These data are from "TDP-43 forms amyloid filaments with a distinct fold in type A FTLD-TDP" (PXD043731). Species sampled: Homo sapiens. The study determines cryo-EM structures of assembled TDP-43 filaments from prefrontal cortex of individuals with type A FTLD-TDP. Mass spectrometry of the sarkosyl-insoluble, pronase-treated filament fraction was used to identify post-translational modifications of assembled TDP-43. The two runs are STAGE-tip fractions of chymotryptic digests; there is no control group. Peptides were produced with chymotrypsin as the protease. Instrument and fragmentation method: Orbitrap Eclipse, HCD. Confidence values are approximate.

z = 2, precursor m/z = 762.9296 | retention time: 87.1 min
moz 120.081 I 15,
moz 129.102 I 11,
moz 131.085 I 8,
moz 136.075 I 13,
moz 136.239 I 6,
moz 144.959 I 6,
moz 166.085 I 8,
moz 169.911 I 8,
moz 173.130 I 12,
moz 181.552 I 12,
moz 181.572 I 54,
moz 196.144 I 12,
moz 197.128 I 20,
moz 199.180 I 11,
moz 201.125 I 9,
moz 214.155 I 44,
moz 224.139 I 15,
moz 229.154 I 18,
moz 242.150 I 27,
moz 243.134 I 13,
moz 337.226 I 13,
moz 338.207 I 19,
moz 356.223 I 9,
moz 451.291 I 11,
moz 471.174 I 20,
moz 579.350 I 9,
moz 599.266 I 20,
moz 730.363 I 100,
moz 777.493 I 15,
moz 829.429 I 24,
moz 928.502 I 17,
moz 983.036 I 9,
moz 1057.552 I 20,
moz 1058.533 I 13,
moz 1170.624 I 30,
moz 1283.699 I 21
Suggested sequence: QIILEVVPEEDKL (prob. 0.99)
PTMs: none; Formula: C69H117N15O23; Calculated mass: 1523.8447 Da; Bond coverage: 5 of 12; Protein: Cystine/glutamate transporter (SLC7A11, Q9UPY5); Residues: 489-501; Taxon: Homo sapiens; Observed mass: 1523.845 Da
Peak labels:
730.36 y_6
829.43 y_7
928.50 y_8
1170.62 y_10
1283.70 y_11
242.15 b_2
224.14 b_2-H2O
337.23 b_3-H2O
338.21 b_3-NH3
451.29 b_4-NH3
579.35 b_5-H2O
777.49 b_7-H2O
214.16 a_2
197.13 internal VP
243.13 internal LE
471.17 internal PEED
599.27 internal PEEDK